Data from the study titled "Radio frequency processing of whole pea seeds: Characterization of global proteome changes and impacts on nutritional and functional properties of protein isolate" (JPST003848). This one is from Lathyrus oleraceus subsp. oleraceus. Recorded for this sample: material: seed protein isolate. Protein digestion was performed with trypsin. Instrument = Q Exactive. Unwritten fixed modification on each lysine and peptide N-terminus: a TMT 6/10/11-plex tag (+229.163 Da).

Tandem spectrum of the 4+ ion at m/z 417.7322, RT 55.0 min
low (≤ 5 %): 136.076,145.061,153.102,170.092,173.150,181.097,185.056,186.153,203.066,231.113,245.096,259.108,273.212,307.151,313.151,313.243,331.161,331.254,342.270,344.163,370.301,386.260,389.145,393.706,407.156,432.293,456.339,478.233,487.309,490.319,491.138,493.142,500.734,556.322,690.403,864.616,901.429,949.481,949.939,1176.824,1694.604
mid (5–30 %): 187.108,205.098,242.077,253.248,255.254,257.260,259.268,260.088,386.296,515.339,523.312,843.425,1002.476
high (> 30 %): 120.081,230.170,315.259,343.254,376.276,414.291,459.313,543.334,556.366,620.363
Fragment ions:
y1	376.276
y2	523.312
y3	620.363
b1	343.254
b2	414.291
b3	543.334
b4	690.403
b7	949.481
y2-CH4SO	459.313
y3-CH4SO	556.366
a1	315.259
a2	386.296
a3	515.339
GS internal	145.061
SD-H2O internal	185.056
SD internal	203.066
FG internal	205.098
GSD-H2O internal	242.077
PM[Oxidation] internal	245.096
GSD internal	260.088
VPM[Oxidation] internal	344.163
FGSD internal	407.156
immonium F	120.081
tag ion	230.170
What it could be: {"IAEFGSDVPM[Oxidation]K": "99%"}
Chemical formula: C69[13C]8H124N14[15N]2O22S
Calculated monoisotopic mass: 1666.9006 Da
Mass error: -0.5 ppm
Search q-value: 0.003
Species: Pisum sativum
Neutral mass: 1666.900 Da